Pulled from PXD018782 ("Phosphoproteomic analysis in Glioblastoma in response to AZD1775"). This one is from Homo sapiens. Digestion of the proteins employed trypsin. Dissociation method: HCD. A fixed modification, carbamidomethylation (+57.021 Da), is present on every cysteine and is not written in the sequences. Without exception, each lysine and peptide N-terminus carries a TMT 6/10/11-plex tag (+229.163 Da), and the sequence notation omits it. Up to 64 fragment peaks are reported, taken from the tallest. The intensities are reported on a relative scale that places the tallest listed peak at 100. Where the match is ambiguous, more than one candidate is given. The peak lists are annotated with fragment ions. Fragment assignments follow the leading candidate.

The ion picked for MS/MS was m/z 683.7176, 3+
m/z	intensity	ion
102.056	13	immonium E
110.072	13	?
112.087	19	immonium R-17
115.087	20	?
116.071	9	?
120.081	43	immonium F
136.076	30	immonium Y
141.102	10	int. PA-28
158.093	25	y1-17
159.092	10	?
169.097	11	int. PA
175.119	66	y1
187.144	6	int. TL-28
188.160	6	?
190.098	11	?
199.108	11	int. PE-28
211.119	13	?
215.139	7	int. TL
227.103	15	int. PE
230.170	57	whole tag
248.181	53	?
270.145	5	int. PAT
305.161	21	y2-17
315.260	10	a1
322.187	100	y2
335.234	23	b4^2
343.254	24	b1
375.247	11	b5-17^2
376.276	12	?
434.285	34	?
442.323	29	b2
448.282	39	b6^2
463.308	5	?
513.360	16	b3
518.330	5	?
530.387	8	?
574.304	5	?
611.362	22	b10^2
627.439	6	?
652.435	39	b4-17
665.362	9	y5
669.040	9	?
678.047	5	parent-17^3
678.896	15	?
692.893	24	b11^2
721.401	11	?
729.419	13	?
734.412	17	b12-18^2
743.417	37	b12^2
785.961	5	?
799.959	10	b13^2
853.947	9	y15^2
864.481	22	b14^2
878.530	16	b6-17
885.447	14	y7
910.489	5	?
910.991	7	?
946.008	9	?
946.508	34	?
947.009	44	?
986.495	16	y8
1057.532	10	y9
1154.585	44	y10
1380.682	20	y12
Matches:
- LVARPEPATGYTLEFR | 99%
Modified residues: only the fixed ones
Molecular formula: C91[13C]4H150N23[15N]O26
Error: +2.5 ppm
Explained intensity: 71%
Species: Homo sapiens
Order not fixed by the main ion series: P5-E6